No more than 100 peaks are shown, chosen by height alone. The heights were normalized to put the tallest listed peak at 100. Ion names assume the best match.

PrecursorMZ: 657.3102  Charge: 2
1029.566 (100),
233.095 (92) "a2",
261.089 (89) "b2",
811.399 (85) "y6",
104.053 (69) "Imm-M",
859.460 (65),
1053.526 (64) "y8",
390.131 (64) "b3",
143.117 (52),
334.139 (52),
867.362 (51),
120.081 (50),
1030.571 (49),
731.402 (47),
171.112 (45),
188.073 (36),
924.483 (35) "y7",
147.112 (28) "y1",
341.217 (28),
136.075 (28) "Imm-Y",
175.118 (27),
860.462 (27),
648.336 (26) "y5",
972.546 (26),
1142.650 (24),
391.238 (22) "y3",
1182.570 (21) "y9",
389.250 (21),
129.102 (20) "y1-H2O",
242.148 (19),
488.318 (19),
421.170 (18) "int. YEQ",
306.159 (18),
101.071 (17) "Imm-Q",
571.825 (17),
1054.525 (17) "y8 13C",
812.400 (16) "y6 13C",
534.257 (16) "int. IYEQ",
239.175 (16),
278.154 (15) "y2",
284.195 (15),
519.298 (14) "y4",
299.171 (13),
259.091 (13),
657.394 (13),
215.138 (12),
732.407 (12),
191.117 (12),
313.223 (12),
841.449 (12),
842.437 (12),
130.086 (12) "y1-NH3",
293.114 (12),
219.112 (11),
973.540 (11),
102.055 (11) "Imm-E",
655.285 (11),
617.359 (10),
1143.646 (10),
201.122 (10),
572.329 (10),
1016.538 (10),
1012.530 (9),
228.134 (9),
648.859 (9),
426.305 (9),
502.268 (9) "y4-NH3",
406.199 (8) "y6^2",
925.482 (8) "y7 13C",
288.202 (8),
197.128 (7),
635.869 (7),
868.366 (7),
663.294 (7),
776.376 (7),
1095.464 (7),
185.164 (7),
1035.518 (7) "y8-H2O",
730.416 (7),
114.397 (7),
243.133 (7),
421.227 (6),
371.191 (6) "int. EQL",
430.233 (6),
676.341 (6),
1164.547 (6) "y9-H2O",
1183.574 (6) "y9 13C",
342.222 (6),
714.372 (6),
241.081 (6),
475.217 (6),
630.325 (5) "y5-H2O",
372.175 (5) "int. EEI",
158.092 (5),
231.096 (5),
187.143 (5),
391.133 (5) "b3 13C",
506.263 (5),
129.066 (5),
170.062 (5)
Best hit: MEEIYEQLMK
ID confidence: almost certain, 99%
Not ruled out: none
Mods: none
Molecular formula: C57H92N12O19S2
Monoisotopic mass: 1312.6043 Da
Precursor error: +1.2 ppm
Share of listed intensity explained: 41%
Cleavages seen: 9 of 9
Protein match: Pentacotripeptide-repeat region of PRORP domain-containing protein (AXG93_4102s1040, A0A176VYQ6)
Position in protein: 318-327
Taxon: Marchantia polymorpha
Observed mass: 1312.606 Da
Residues the ladder does not order: none

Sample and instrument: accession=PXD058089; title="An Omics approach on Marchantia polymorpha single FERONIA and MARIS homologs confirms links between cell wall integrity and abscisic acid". This one is from Marchantia polymorpha. Sample details: run type: fraction series; material: thallus with rhizoids; pooled conditions: Tak-1, Tak-2, Mpfer-1, Mpmri-1; extract: strong cation exchange fractionation; fraction: SCX fraction 6. The protein sample was treated with trypsin for digestion. Setup: Q Exactive Plus, HCD.